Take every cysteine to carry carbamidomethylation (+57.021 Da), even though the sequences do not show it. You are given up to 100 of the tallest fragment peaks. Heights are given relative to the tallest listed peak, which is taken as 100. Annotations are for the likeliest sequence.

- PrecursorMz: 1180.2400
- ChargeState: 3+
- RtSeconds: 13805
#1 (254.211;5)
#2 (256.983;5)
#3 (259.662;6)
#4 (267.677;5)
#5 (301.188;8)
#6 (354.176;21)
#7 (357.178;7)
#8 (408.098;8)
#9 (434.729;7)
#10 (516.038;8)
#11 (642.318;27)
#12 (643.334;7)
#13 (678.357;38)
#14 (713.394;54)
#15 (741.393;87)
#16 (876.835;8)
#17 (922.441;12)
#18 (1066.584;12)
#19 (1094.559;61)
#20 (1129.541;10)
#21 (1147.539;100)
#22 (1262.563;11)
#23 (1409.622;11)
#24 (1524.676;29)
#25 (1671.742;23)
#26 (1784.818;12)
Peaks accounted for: 678.357 (y6) | 922.441 (y8) | 1147.539 (y10) | 1262.563 (y11) | 1409.622 (y12) | 1524.676 (y13) | 1671.742 (y14) | 1784.818 (y15) | 642.318 (b5) | 741.393 (b6) | 1094.559 (b9) | 1129.541 (y10-H2O) | 713.394 (a6) | 354.176 (int PQQ) | 357.178 (int EQV)
Best match: RDIEQVPQQPTYVQALFDFDPQEDGELGFR with an M+1 precursor (90%)
PTMs: none
Formula: C158H233N41O52
Matched intensity: 86%
Backbone bonds with an ion: 11 of 29
Organism: Homo sapiens
Observed mass: 3537.698 Da (M+1 peak)
Residues the ladder does not order: R1-Q5, P7-Q9, P10-A15, P21-Q22, E23-D24, G25-R30

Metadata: The origin of the sample is Homo sapiens. Sample conditions: material: colon mucosa biopsy (sigmoid); clinical group: ulcerative colitis (non-inflamed tissue); method: nanoLC C18, Q Exactive Plus, positive DDA, label-free. MS2 fragmentation method: HCD.